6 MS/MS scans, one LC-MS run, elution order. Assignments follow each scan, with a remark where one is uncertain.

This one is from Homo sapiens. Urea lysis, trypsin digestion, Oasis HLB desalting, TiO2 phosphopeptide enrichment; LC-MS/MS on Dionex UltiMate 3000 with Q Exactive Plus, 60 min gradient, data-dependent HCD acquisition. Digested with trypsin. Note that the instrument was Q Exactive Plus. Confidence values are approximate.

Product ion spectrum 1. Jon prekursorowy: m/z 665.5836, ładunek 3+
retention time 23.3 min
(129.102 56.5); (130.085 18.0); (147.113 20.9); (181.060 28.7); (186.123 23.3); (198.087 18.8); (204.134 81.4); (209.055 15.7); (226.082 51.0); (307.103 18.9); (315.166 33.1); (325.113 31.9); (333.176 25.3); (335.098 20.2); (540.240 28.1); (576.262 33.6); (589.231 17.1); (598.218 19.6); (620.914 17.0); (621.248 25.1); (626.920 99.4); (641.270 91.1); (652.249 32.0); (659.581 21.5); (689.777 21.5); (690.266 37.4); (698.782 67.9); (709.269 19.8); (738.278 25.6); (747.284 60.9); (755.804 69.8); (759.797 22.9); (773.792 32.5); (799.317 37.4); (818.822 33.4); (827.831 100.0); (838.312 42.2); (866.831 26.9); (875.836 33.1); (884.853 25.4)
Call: QNGSNDSDRYS[Phospho]DNEEGK - 0.90; or QNGSNDS[Phospho]DRYSDNEEGK - 0.05
Same sequence; the site is what is uncertain.
Modifications: phosphorylation on S11; Precursor mass error: +0.1 ppm; Order not shown by the fragments: Q1-D8, R9-D12, N13-E14
Ions assigned, assuming the first: {"129.102": "y1-H2O", "130.085": "y1-NH3", "147.113": "y1", "186.123": "y2-H2O", "204.134": "y2", "226.082": "b2-NH3", "315.166": "y3-H2O", "333.176": "y3", "540.240": "y9-H3PO4++", "576.262": "y5", "589.231": "y9++", "598.218": "b6-H2O", "641.270": "y11-H3PO4++", "659.581": "p-H2O+++", "698.782": "y12-H3PO4++", "755.804": "y13-H3PO4++", "799.317": "y14-H3PO4++", "827.831": "y15-H3PO4++", "875.836": "b16-H3PO4++", "884.853": "y16-H3PO4++"}

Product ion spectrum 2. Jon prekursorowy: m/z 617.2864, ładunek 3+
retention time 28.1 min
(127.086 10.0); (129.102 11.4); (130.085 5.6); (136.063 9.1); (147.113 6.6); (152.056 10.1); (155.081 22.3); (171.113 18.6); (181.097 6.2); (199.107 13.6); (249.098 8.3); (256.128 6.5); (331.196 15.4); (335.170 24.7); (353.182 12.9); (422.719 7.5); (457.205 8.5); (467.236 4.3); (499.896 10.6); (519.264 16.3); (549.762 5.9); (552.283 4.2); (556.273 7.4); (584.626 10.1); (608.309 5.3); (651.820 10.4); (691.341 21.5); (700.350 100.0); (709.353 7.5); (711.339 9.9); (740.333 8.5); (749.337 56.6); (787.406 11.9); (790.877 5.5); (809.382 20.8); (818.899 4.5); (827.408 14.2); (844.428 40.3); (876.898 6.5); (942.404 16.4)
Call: PGPTPSGTNVGSSGRS[Phospho]PSK - 0.75; or PGPTPSGTNVGSS[Phospho]GRSPSK - 0.15; or PGPTPSGTNVGS[Phospho]SGRSPSK - 0.10
Same sequence; the site is what is uncertain.
Ions assigned, assuming the first: {"127.086": "a2", "129.102": "y1-H2O", "130.085": "y1-NH3", "147.113": "y1", "155.081": "b2", "171.113": "int. PT-CO", "181.097": "int. PT-H2O", "199.107": "int. PT", "256.128": "int. GPT", "331.196": "y3", "335.170": "b4-H2O", "353.182": "b4", "422.719": "y9-H3PO4++", "457.205": "int. PSGTN", "556.273": "int. PSGTNV", "584.626": "p-H3PO4+++", "608.309": "y13-H3PO4++", "651.820": "y14-H3PO4++", "700.350": "y15-H3PO4++", "711.339": "b16-H3PO4++", "740.333": "y15-H2O++", "749.337": "y15++", "787.406": "y8-H3PO4", "809.382": "b9", "844.428": "y9-H3PO4", "876.898": "y18++", "942.404": "y9"}

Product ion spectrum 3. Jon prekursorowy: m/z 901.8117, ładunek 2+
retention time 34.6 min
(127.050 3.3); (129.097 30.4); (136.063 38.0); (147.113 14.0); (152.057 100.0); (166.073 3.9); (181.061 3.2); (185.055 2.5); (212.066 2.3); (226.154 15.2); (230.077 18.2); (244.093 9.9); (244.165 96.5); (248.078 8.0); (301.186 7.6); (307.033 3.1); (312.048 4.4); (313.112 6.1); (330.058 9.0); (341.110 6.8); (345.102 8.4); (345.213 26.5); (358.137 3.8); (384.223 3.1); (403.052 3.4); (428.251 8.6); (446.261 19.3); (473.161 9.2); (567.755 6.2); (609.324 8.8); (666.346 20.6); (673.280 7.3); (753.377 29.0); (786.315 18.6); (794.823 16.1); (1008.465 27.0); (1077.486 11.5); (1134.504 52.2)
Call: GADNDGS[Phospho]GS[Phospho]ESGYTTPK - 0.98
Modifications: phosphorylation on S7 and phosphorylation on S9; Precursor mass error: +0.4 ppm; Order not shown by the fragments: G1-D3, G6-E10
Ions assigned: {"147.113": "y1", "226.154": "y2-H2O", "230.077": "int. DN", "244.093": "b3", "244.165": "y2", "341.110": "b4-NH3", "345.102": "int. DND", "345.213": "y3", "358.137": "b4", "428.251": "y4-H2O", "446.261": "y4", "473.161": "b5", "609.324": "y5", "666.346": "y6", "753.377": "y7", "1008.465": "y10-H3PO4"}

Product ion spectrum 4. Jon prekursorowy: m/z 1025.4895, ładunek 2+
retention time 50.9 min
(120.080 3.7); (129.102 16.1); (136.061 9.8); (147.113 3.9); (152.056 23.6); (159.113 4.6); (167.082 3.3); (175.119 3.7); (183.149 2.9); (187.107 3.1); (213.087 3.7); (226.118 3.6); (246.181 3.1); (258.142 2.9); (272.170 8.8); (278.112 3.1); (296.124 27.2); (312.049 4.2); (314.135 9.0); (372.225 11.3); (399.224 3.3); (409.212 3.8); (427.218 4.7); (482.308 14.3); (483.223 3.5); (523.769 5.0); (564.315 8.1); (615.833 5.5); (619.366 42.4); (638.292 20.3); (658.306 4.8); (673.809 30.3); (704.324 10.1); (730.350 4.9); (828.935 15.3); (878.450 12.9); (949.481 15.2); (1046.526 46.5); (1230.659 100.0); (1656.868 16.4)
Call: S[Phospho]PEPDTLPLAAGSDHPLPR - 0.99
Modifications: phosphorylation on S1; Precursor mass error: +3.7 ppm; Order not shown by the fragments: S1-E3, P4-L7, P8-A10, G12-D14, P16-L17
Ions assigned: {"167.082": "b2-H3PO4", "175.119": "y1", "213.087": "int. PD", "272.170": "y2", "296.124": "b3-H3PO4", "314.135": "int. PDT", "427.218": "int. PDTL", "482.308": "y4", "615.833": "y12++", "619.366": "y5", "828.935": "y16++", "878.450": "y8", "949.481": "y9", "1230.659": "y12", "1656.868": "y16"}

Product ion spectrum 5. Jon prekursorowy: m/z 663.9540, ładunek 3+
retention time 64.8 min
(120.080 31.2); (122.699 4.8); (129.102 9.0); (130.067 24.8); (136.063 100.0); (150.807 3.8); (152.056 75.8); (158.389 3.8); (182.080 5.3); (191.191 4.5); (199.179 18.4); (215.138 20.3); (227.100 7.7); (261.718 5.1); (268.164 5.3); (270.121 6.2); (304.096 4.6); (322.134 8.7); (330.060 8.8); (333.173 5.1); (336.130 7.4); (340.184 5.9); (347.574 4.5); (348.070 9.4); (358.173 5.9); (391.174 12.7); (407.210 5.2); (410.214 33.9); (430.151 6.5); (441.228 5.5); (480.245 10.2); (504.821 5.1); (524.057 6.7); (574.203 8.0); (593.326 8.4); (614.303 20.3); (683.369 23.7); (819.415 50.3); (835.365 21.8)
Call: T[Phospho]WC[Carbamidomethyl]GSPPYAAPELFEGK - 0.60; or TWC[Carbamidomethyl]GS[Phospho]PPYAAPELFEGK - 0.25; or TWC[Carbamidomethyl]GSPPY[Phospho]AAPELFEGK - 0.05
Same sequence; the site is what is uncertain.
Ions assigned, assuming the first: {"120.080": "F immonium", "129.102": "y1-H2O", "270.121": "b2-H3PO4", "333.173": "y3", "340.184": "int. PEL", "358.173": "int. PPY", "410.214": "y7++", "430.151": "b3-H3PO4", "480.245": "y4", "574.203": "b5-H3PO4", "593.326": "y5", "819.415": "y7"}

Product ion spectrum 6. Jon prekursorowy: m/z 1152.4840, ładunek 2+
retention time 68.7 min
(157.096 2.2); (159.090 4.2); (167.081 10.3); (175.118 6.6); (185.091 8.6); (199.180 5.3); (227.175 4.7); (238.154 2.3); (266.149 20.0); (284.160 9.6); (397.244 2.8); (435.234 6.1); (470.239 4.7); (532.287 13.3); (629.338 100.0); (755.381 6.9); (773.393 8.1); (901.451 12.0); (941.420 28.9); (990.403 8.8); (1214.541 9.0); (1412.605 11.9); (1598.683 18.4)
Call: LLPS[Phospho]VWSES[Phospho]EDGAGSPPPYR - 0.50; or LLPSVWS[Phospho]ES[Phospho]EDGAGSPPPYR - 0.35; or LLPS[Phospho]VWS[Phospho]ESEDGAGSPPPYR - 0.05
Same sequence; the site is what is uncertain.
Ions assigned, assuming the first: {"157.096": "int. SP-CO", "159.090": "W immonium", "167.081": "int. SP-H2O", "175.118": "y1", "185.091": "int. SP", "199.180": "a2", "227.175": "b2", "435.234": "y3", "532.287": "y4", "629.338": "y5", "755.381": "y7-H2O", "773.393": "y7", "901.451": "y9", "990.403": "y18-H3PO4++", "1214.541": "y12-H3PO4"}